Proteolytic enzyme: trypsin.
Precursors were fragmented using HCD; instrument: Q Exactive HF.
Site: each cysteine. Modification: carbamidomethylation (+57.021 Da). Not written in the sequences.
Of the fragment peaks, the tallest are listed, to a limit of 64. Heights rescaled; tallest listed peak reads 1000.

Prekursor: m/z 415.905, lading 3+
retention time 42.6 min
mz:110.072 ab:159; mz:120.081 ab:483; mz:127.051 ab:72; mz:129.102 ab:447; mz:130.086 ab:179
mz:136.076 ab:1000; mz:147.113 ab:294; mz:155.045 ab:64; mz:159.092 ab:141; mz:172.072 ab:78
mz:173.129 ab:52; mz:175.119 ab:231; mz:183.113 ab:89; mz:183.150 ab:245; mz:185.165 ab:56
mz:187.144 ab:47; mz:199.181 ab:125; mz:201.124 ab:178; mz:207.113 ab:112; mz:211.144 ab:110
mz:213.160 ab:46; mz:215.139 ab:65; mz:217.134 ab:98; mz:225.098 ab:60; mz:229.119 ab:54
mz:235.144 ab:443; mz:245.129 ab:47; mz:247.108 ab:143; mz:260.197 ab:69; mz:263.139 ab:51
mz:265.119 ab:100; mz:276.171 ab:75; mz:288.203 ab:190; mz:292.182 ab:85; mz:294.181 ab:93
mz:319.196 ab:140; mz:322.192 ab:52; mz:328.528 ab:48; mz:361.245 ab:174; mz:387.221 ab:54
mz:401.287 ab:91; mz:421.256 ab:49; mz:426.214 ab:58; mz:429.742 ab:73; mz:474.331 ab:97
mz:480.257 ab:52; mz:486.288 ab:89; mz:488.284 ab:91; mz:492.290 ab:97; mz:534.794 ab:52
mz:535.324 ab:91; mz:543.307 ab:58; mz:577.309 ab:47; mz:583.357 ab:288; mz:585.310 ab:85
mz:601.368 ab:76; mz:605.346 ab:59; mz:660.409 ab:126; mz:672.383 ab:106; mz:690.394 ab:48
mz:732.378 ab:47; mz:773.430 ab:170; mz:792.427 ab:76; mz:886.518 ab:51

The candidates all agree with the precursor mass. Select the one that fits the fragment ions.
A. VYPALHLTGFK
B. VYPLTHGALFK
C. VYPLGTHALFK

Chosen: B (VYPLTHGALFK). Match counts for b and y ions: 5 for A, 9 for B and 7 for C.

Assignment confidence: almost certain
Ions assigned:
110.072: H immonium
120.081: F immonium
129.102: y1-H2O
130.086: y1-NH3
136.076: Y immonium
147.113: y1
235.144: a2
245.129: b2-H2O
263.139: b2
276.171: y2-H2O
294.181: y2
328.528: y9^3
387.221: y7^2
492.290: y9^2
535.324: y5
577.309: PLTHGA internal
672.383: y6
773.430: y7
886.518: y8